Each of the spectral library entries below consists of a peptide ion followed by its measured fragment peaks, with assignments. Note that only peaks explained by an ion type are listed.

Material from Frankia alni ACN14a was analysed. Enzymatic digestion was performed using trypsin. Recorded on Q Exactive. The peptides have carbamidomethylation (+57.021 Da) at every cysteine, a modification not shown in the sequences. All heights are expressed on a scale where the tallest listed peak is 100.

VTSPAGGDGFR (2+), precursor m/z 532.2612
74.0608|4 <immonium T>;
88.0399|3 <immonium D>;
101.0711|3 <internal-AG-CO>;
112.0871|3 <immonium R-NH3>;
120.0813|20 <immonium F>;
129.0661|3 <internal-AG>;
141.1025|15 <internal-PA-CO>;
157.0973|22 <internal-SP-CO>;
158.0917|3 <y1-NH3>;
161.0918|3 <internal-TS-CO>;
167.0815|10 <internal-SP-H2O>;
169.0975|15 <internal-PA>;
171.0769|7 <internal-TS-H2O>;
173.1287|36 <a2>;
175.1193|29 <y1>;
183.1130|48 <b2-H2O>;
185.0922|17 <internal-SP>;
189.0866|3 <internal-TS>;
201.1237|22 <b2>;
238.1186|17 <internal-SPA-H2O>;
256.1291|9 <internal-SPA>;
270.1458|26 <b3-H2O>;
313.1506|3 <internal-SPAG>;
379.2093|32 <y3>;
388.6884|100 <y8^2>;
398.1670|4 <internal-PAGGD>;
423.1984|22 <y9-H2O^2>;
432.2030|15 <y9^2>;
494.2364|3 <y4>;
551.2568|10 <y5>;
591.2497|1 <y6-NH3>;
608.2795|63 <y6>;
679.3170|52 <y7>;
776.3696|60 <y8>;
845.3848|1 <y9-H2O>;
863.4020|39 <y9>;
964.4526|9 <y10>
Confidence in the match: firm, 99%

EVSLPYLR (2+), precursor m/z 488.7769
70.0660|9 <immonium P>;
72.0816|15 <immonium V>;
84.0450|2 <immonium E-H2O>;
86.0972|100 <immonium L/I>;
102.0554|5 <a1>;
112.0874|2 <immonium R-NH3>;
136.0759|2 <immonium Y>;
158.0927|1 <y1-NH3>;
159.1133|6 <internal-VS-CO>;
175.1192|16 <y1>;
187.1073|2 <internal-VS>;
201.1237|54 <a2>;
211.1079|6 <b2-H2O>;
229.1181|10 <b2>;
233.1279|3 <internal-PY-CO>;
261.1240|5 <internal-PY>;
271.1763|3 <y2-NH3>;
274.6636|17 <y4^2>;
288.2029|3 <y2>;
298.1401|11 <b3-H2O>;
316.1503|2 <b3>;
374.2099|3 <internal-LPY>;
451.2669|4 <y3>;
531.2953|6 <y4-NH3>;
548.3198|70 <y4>;
661.4027|6 <y5>;
748.4384|30 <y6>
Confidence in the match: firm, 99%

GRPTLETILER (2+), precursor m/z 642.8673
102.0555|3 <immonium E>;
112.0873|7 <immonium R-NH3>;
157.1085|2 <y1-H2O>;
158.0924|16 <y1-NH3>;
171.1126|5 <internal-PT-CO>;
175.1191|83 <y1>;
197.1035|75 <b2-NH3>;
199.1075|7 <internal-PT>;
214.1300|66 <b2>;
215.1360|6 <b2 13C>;
243.1340|5 <internal-LE>;
287.1363|5 <y2-NH3>;
304.1610|3 <y2>;
378.2085|2 <b7^2>;
400.2195|5 <y3-NH3>;
417.2477|3 <y3>;
425.7430|2 <b8-H2O^2>;
434.7456|2 <b8^2>;
527.2988|2 <y9-H2O^2>;
530.3326|2 <y4>;
536.3079|24 <y9^2>;
605.8486|3 <y10-NH3^2>;
614.3593|5 <y10^2>;
631.3790|17 <y5>;
633.8630|14 <p-H2O^2>;
654.3593|11 <b6>;
737.3887|2 <b7-H2O>;
755.4041|11 <b7>;
760.4229|9 <y6>;
840.4945|5 <a8>;
868.4858|14 <b8>;
873.5113|12 <y7>;
953.5795|5 <a9>;
974.5545|9 <y8>;
981.5766|10 <b9>;
1071.6053|100 <y9>;
1082.6184|8 <a10>;
1110.6168|25 <b10>
Confidence in the match: firm, 99%

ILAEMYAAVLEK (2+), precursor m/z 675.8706
102.0556|6 <immonium E>;
104.0533|3 <immonium M>;
129.1028|8 <y1-H2O>;
130.0865|3 <y1-NH3>;
136.0761|11 <immonium Y>;
143.1183|3 <internal-AV-CO>;
147.1130|11 <y1>;
157.1338|6 <internal-LA-CO>;
171.1126|3 <internal-AV>;
173.0926|9 <internal-AE-CO>;
185.1289|8 <internal-LA>;
185.1649|4 <internal-VL-CO>;
199.1808|100 <a2>;
201.0873|13 <internal-AE>;
213.1598|4 <internal-VL>;
215.1391|3 <internal-LE-CO>;
227.1758|60 <b2>;
242.1499|5 <internal-AAV>;
243.1334|4 <internal-LE>;
258.1442|4 <y2-H2O>;
276.1567|7 <y2>;
298.2135|13 <b3>;
306.1461|5 <internal-YAA>;
314.1717|10 <internal-LAE>;
332.1259|6 <internal-AEM>;
355.2357|4 <internal-AAVL>;
366.1471|3 <internal-MYA>;
389.2401|18 <y3>;
405.2141|4 <internal-YAAV>;
427.2567|4 <b4>;
437.1830|4 <internal-MYAA>;
445.2113|3 <internal-LAEM>;
488.3087|12 <y4>;
495.1914|2 <internal-AEMY>;
559.3483|13 <y5>;
630.3827|17 <y6>;
793.4465|22 <y7>;
924.4879|19 <y8>;
1053.5303|14 <y9>;
1124.5674|36 <y10>;
1237.6534|6 <y11>
Confidence in the match: firm, 99%